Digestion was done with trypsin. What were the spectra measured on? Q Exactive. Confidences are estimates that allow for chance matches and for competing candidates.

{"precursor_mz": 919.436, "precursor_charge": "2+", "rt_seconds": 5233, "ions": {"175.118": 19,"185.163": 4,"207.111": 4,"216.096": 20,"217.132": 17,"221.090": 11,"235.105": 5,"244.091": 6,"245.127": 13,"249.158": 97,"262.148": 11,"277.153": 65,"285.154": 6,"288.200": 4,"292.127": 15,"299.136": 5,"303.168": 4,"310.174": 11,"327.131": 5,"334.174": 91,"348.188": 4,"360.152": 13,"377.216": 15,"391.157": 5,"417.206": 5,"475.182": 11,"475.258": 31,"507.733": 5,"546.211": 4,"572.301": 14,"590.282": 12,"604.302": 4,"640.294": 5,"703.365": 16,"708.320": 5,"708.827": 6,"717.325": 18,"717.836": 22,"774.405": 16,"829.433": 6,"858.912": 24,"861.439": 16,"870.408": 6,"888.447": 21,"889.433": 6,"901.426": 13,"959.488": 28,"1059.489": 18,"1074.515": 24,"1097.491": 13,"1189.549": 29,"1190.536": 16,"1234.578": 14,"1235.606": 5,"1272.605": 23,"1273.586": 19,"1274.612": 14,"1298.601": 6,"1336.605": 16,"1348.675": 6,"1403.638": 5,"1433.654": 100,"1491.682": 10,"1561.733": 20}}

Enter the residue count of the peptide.
It has 17 residues.

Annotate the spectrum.
ion	m/z
y1	175.118
y2	262.148
y4	475.258
y5	590.282
y6	703.365
y7	774.405
y8	888.447
y9	959.488
y10	1074.515
y11	1189.549
y12	1336.605
y13	1433.654
y13^2	717.325
y15	1561.733
b2	277.153
b3	334.174
y2-NH3	245.127
y13-H2O^2	708.320
y13-NH3^2	708.827
a2	249.158
internal YG	221.090
internal YGA	292.127
internal PFD	360.152
internal PFDD	475.182

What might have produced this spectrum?
IYGAPFDDANALDNVSR, 99%

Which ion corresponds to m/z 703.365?
It is y6 at m/z 703.365: the last 6 residues (LDNVSR), charge 1+.